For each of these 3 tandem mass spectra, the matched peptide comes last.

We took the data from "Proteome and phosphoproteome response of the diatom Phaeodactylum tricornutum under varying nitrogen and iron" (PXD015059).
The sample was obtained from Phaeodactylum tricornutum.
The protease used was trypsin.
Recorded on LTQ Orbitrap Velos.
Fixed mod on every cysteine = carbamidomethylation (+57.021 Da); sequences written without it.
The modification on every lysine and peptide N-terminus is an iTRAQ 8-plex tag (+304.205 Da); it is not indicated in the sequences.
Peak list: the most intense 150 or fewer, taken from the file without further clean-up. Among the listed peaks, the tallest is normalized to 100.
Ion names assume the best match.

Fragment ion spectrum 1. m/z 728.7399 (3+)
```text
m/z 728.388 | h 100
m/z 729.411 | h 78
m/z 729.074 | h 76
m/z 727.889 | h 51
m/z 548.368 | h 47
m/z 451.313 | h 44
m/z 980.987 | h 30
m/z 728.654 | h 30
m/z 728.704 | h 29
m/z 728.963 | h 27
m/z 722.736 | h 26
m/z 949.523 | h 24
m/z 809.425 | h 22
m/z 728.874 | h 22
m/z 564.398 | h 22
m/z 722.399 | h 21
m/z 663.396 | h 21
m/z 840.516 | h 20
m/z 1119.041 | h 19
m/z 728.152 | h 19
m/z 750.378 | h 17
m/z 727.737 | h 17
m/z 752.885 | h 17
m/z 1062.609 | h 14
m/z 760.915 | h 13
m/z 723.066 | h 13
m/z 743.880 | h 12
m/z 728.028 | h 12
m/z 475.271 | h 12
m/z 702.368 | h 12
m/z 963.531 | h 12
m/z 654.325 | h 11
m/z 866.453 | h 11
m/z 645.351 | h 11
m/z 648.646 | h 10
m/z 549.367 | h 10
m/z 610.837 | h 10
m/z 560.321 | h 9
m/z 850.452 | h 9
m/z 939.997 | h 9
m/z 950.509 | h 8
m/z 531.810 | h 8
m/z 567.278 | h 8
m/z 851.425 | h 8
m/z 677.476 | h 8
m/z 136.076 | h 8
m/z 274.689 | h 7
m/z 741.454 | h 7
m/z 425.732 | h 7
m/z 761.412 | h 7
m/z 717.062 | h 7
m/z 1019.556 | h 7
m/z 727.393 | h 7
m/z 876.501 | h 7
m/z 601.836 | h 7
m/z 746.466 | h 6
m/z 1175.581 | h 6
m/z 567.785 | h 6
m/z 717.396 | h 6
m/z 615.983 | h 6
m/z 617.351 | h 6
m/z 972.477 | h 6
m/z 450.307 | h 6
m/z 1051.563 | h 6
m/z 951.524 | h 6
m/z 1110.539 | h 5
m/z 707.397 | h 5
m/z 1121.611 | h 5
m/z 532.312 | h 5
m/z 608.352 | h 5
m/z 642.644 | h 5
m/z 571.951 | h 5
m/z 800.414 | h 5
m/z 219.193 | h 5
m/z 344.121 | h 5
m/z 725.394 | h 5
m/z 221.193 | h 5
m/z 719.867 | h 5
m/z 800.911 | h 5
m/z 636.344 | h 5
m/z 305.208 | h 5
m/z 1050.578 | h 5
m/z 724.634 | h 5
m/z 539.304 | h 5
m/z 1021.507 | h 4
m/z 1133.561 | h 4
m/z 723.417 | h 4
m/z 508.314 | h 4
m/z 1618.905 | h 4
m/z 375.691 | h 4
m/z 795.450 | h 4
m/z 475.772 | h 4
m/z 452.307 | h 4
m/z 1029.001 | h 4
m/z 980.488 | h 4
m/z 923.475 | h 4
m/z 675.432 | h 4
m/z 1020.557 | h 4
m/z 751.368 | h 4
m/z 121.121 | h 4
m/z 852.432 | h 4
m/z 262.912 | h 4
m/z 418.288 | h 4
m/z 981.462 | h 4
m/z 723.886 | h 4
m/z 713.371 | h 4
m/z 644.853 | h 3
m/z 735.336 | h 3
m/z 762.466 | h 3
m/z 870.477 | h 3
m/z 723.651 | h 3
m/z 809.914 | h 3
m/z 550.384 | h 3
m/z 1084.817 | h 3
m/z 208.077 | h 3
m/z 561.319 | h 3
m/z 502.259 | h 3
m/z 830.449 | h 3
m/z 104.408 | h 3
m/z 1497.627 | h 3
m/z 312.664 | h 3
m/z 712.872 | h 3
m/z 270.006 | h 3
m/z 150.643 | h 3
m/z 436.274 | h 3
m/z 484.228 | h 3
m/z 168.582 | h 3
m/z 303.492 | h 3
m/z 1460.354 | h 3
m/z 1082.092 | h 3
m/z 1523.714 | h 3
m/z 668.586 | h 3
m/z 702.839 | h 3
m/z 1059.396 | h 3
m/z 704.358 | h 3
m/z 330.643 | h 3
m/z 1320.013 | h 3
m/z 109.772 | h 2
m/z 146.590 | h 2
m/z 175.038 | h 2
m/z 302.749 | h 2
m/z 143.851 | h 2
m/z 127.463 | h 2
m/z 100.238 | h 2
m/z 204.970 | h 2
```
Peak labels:
mz,ion
121.121,reporter
274.689,y(2)++
305.208,cleaved tag
451.313,y(1)
539.304,b(2)
548.368,y(2)
549.367,y(2) isotope
663.396,y(3)
722.399,prec-H2O+++
722.736,prec-H2O+++ isotope
723.066,prec-H2O+++ 2nd isotope
762.466,y(4)
850.452,b(5)
876.501,y(5)
949.523,b(6)
963.531,y(6)
1062.609,b(7)
1121.611,y(8)
Sequence: SFPVDVLGTSNVDPK picked at isotope +1
Posterior probability: 99%
Modifications: only the fixed ones
Elemental formula: C84[13C]14H159N23[15N]2O30
Calculated monoisotopic mass: 2182.2095 Da
Bonds covered: 10 of 14

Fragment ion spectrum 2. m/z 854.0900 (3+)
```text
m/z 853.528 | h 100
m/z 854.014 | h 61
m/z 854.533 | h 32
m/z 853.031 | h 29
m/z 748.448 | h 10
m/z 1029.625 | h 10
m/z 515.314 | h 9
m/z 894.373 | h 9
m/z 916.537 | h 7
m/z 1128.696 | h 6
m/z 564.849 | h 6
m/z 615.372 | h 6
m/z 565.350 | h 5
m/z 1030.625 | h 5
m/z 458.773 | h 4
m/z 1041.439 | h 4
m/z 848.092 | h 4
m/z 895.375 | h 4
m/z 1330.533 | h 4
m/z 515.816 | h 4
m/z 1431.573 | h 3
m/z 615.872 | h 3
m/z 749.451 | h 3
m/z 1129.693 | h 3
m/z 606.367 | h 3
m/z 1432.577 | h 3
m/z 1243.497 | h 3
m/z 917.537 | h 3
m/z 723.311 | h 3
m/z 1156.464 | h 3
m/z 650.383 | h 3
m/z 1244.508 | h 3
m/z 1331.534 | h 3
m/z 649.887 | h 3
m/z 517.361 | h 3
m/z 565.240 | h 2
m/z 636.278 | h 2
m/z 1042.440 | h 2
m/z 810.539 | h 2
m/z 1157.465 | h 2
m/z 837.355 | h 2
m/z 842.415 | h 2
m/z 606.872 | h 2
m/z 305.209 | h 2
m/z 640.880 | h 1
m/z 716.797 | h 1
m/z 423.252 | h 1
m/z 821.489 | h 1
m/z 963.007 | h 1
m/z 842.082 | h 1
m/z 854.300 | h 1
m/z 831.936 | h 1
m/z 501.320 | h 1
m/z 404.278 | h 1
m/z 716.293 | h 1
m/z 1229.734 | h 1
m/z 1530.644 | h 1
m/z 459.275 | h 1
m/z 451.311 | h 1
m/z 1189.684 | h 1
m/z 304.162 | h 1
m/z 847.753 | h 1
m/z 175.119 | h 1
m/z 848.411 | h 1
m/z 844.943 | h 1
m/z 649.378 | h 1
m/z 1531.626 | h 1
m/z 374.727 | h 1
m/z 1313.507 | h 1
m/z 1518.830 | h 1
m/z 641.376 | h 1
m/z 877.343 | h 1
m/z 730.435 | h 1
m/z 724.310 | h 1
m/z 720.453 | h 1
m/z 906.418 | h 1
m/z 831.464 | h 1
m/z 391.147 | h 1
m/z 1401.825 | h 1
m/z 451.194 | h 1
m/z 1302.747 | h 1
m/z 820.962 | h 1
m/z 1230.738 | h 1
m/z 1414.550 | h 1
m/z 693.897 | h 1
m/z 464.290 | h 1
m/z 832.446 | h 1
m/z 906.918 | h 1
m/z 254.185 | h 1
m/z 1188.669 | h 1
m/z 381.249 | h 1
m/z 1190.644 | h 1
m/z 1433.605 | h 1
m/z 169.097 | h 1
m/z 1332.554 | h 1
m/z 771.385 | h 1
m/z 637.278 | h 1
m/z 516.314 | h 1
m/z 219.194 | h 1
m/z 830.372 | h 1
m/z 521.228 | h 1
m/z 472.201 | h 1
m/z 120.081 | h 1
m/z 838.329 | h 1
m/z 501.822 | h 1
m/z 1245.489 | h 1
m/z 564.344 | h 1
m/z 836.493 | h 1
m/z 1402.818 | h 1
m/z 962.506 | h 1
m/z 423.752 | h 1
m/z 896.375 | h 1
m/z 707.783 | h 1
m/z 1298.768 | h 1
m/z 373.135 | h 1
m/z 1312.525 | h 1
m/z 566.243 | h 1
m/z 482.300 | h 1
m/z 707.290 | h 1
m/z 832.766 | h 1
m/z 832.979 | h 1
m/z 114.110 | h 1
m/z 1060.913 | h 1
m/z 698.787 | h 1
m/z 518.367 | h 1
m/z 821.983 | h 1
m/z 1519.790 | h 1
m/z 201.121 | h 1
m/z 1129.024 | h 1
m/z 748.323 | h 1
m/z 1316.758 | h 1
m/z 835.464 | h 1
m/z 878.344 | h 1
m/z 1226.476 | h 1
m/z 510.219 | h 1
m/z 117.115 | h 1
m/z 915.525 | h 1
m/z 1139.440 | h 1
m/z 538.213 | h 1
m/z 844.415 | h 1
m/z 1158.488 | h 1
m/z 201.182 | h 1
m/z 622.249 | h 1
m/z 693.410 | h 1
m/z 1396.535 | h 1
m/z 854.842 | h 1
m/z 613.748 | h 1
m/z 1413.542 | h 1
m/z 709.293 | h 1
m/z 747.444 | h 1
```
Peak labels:
mz,ion
114.110,reporter
117.115,reporter
169.097,internal PA
175.119,y(1)
201.121,internal VT
304.162,y(2)
381.249,internal VPAI
391.147,internal TSSD
451.194,y(3)
482.300,internal PAIVT
521.228,y(9)++
565.240,y(4)
566.243,y(4) isotope
613.748,y(11)-NH3++
622.249,y(11)++
636.278,y(5)
637.278,y(5) isotope
649.378,b(4)
650.383,b(4) isotope
707.290,y(13)-H2O++
707.783,y(13)-NH3++
716.293,y(13)++
716.797,y(13)++ isotope
720.453,a(5)
723.311,y(6)
724.310,y(6) isotope
730.435,b(5)-H2O
748.448,b(5)
749.451,b(5) isotope
830.372,y(8)-CH4SO
837.355,y(7)
847.753,prec-H2O+++
848.092,prec-NH3+++
877.343,y(8)-NH3
878.344,y(8)-NH3 isotope
894.373,y(8)
895.375,y(8) isotope
896.375,y(8) 2nd isotope
906.418,y(17)++
906.918,y(17)++ isotope
916.537,b(7)
917.537,b(7) isotope
1029.625,b(8)
1030.625,b(8) isotope
1041.439,y(9)
1042.440,y(9) isotope
1128.696,b(9)
1129.693,b(9) isotope
1139.440,y(10)-NH3
1156.464,y(10)
1157.465,y(10) isotope
1226.476,y(11)-NH3
1229.734,b(10)
1230.738,b(10) isotope
1243.497,y(11)
1244.508,y(11) isotope
1298.768,b(11)-H2O
1312.525,y(12)-H2O
1313.507,y(12)-NH3
1316.758,b(11)
1330.533,y(12)
1331.534,y(12) isotope
1414.550,y(13)-NH3
1431.573,y(13)
1432.577,y(13) isotope
1518.830,b(13)
1530.644,y(14)
Sequence: SLGSVPAIVTSSDFGNSANM(+15.99)ER picked at isotope +1
Posterior probability: 99%
Modifications: oxidation on M20
Elemental formula: C100[13C]7H175N30[15N]O39S
Calculated monoisotopic mass: 2558.2589 Da
Bonds covered: 17 of 21

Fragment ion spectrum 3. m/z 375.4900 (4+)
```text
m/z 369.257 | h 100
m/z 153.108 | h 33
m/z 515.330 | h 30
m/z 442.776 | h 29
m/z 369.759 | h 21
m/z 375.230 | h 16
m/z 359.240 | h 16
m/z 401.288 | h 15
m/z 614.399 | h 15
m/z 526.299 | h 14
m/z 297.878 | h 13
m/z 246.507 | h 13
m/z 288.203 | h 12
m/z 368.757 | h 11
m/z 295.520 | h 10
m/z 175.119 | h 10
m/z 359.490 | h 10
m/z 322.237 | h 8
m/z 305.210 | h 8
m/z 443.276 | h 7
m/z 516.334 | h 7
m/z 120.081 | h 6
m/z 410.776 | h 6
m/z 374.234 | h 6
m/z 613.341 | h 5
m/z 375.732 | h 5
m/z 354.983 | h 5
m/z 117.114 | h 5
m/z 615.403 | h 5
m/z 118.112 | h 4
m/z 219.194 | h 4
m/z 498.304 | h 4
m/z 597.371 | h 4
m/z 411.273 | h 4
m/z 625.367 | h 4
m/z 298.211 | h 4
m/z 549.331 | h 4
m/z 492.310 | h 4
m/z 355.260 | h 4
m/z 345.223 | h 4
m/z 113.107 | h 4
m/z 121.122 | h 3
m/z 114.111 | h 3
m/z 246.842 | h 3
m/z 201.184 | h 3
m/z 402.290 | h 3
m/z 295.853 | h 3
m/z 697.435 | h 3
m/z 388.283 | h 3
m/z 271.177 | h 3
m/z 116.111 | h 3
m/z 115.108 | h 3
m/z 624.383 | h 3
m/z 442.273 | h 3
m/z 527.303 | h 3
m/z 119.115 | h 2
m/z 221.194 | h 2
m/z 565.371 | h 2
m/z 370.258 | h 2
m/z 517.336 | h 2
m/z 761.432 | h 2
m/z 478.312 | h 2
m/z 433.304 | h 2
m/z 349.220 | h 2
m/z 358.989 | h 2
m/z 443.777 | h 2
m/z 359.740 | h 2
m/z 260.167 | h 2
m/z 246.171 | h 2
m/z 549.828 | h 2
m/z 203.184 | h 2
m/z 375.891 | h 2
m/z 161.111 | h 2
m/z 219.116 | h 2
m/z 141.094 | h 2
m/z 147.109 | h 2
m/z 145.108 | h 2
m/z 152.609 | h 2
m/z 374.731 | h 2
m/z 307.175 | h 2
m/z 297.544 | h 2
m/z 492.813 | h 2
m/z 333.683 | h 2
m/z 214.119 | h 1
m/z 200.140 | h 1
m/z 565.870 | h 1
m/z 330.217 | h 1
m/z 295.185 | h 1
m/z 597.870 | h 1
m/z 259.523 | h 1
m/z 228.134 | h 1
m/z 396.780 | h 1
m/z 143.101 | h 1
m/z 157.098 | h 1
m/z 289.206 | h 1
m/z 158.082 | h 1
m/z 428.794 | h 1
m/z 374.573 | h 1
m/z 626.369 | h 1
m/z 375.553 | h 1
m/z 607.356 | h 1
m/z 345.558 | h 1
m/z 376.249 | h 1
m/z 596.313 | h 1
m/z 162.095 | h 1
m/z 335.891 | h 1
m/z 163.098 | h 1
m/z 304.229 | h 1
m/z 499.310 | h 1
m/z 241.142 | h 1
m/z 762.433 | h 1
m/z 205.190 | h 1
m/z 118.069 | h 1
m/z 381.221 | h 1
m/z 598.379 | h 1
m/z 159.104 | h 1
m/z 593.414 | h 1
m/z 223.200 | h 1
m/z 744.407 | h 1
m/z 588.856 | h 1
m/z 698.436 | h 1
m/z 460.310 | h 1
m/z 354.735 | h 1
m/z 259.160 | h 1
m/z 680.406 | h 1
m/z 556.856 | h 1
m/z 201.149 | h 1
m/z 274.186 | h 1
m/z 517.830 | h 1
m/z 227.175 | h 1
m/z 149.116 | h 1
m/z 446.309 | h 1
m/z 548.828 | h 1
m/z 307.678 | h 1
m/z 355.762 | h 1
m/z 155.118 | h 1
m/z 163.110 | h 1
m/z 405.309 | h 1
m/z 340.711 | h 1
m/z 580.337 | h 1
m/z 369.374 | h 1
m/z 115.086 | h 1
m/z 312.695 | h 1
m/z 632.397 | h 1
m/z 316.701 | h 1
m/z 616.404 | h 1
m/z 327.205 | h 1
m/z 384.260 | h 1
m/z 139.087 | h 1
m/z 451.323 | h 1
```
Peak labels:
mz,ion
113.107,reporter
114.111,reporter
115.108,reporter
116.111,reporter
117.114,reporter
118.112,reporter
119.115,reporter
121.122,reporter
175.119,y(1)
200.140,internal NI-CO
201.149,y(3)++
214.119,internal VN
227.175,internal IL
228.134,internal NI
271.177,y(2)-NH3
288.203,y(2)
289.206,y(2) isotope
305.210,cleaved tag
327.205,internal VNI
349.220,y(6)-CH4SO++
359.240,prec-CH4SO++++
359.490,prec-CH4SO++++ isotope
359.740,prec-CH4SO++++ 2nd isotope
369.257,b(1)++
369.759,b(1)++ isotope
370.258,b(1)++ 2nd isotope
381.221,y(6)++
384.260,y(3)-NH3
401.288,y(3)
402.290,y(3) isotope
442.776,b(2)++
443.276,b(2)++ isotope
443.777,b(2)++ 2nd isotope
492.310,b(3)++
492.813,b(3)++ isotope
498.304,y(4)-NH3
499.310,y(4)-NH3 isotope
515.330,y(4)
516.334,y(4) isotope
517.336,y(4) 2nd isotope
549.331,b(4)++
549.828,b(4)++ isotope
597.371,y(5)-NH3
598.379,y(5)-NH3 isotope
614.399,y(5)
615.403,y(5) isotope
616.404,y(5) 2nd isotope
697.435,y(6)-CH4SO
698.436,y(6)-CH4SO isotope
744.407,y(6)-NH3
761.432,y(6)
762.433,y(6) isotope
Sequence: KM(+15.99)VNILR picked at isotope +1
Posterior probability: 99%
Modifications: oxidation on M2
Elemental formula: C52[13C]14H120N18[15N]2O16S
Calculated monoisotopic mass: 1496.9322 Da
Bonds covered: 6 of 6